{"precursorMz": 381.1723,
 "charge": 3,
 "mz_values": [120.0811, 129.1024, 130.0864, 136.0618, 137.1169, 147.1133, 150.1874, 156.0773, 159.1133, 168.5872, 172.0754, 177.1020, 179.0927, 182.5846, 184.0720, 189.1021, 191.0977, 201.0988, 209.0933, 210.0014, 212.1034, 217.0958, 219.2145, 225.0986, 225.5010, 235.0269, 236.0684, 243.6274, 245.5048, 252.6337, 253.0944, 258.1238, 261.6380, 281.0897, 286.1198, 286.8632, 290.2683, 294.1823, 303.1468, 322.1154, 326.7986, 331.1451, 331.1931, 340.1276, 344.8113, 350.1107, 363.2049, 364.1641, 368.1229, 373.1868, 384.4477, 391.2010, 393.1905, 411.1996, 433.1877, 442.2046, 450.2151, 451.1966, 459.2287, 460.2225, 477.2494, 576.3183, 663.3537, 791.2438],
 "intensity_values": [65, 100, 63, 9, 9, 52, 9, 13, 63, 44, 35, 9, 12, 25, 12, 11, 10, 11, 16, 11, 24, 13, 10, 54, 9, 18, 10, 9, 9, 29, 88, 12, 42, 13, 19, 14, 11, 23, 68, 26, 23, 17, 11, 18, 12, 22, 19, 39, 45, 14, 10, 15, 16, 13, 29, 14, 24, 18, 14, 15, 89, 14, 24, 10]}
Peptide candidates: unassigned
Precursor neutral mass: 1140.495 Da

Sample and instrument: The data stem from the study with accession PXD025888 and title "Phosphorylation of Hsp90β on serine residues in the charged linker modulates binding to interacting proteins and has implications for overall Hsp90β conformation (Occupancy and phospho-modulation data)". The sample under study is from Homo sapiens. Spectra from Orbitrap Fusion.